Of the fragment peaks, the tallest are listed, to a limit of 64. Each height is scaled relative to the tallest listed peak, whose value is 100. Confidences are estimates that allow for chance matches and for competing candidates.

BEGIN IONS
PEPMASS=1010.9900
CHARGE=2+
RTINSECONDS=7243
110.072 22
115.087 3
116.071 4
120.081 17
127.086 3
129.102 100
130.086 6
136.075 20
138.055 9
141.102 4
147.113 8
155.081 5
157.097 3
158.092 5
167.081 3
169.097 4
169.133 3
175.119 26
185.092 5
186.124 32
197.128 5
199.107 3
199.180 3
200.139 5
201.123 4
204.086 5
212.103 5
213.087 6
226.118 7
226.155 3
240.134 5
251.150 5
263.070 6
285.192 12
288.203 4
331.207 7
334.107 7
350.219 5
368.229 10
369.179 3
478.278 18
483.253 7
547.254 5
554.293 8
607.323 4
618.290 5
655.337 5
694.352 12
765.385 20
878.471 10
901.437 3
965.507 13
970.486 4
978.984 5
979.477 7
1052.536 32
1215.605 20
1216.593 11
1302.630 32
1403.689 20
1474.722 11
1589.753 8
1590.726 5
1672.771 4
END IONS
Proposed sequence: VGKM(+15.99)DATSYSSIASEFGVR
Reliability: 99%
Chemical formula: C86H137N23O31S | Calculated monoisotopic mass: 2019.9572 Da | Mass error: +4.1 ppm | Backbone bonds with an ion: 16 of 18 | Source protein: Protein disulfide-isomerase TMX3 (TMX3, Q96JJ7) | Species: Homo sapiens | Order not shown by the fragments: V1-G2, G17-V18
Peak annotations: {"120.08": "immonium F", "129.10": "a2", "136.08": "immonium Y", "157.10": "b2", "158.09": "y1-NH3", "175.12": "y1", "186.12": "internal GK", "201.12": "internal SI", "263.07": "internal M(+15.99)D", "285.19": "b3", "331.21": "y3", "334.11": "internal M(+15.99)DA", "368.23": "b4-CH4SO", "478.28": "y4", "483.25": "y9++", "547.25": "b5", "554.29": "b6-CH4SO", "607.32": "y5", "618.29": "b6", "655.34": "b7-CH4SO", "694.35": "y6", "765.39": "y7", "878.47": "y8", "965.51": "y9", "978.98": "precursor-CH4SO++", "1052.54": "y10", "1215.61": "y11", "1302.63": "y12", "1403.69": "y13", "1474.72": "y14", "1589.75": "y15", "1672.77": "y16-CH4SO"}

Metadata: The sample was sourced from Homo sapiens. Sample conditions: material: primary fibroblasts; treatment: interleukin 1-beta; extract: cytoplasmic fraction; method: Q Exactive, data-dependent, label-free. The peptides come from proteins digested with trypsin. Fragmented by HCD.